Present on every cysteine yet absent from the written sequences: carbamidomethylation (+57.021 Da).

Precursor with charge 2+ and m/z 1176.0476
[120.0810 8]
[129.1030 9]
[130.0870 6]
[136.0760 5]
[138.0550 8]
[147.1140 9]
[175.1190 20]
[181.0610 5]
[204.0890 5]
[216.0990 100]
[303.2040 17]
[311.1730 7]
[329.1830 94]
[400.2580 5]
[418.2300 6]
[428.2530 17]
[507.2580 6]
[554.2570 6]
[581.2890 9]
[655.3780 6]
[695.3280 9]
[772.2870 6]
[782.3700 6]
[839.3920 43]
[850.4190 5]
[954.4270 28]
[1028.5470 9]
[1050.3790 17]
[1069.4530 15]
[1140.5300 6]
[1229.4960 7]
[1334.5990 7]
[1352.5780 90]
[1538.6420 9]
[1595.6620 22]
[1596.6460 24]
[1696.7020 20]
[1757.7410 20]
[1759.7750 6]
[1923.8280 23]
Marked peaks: {"y1-H2O": 129.1030, "y1-NH3": 130.0870, "Imm-Y": 136.0760, "y1": 147.1140, "b2": 216.0990, "y3": 303.2040, "b3-H2O": 311.1730, "b3": 329.1830, "a4": 400.2580, "y4": 418.2300, "b4": 428.2530, "y5": 581.2890, "b7": 655.3780, "y6": 695.3280, "y7": 782.3700, "y8": 839.3920, "y9": 954.4270, "y10": 1069.4530, "y12": 1352.5780, "y14": 1538.6420, "y15": 1595.6620, "y16": 1696.7020, "y19": 1923.8280}
Plausible peptides:
  SQLVGGLTGGEPWDDGSNYDGVK	high
Modifications: none
Elemental formula: C101H151N27O38
Precursor mass error: +4.0 ppm
Matched intensity: 77%
Neutral mass: 2350.081 Da
Order not shown by the fragments: S1-Q2, G5-L7, G10-E11, P12-W13, G21-V22

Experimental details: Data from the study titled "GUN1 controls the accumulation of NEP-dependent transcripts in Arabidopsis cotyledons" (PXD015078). Origin (species): Arabidopsis thaliana. The sample: strain: Col-0; genotype: wild type; material: seedlings (cotyledons); treatment: lincomycin; time: 6 days after sowing; extract: soluble protein fraction. Digestion of the proteins employed trypsin. Spectrometer: Q Exactive.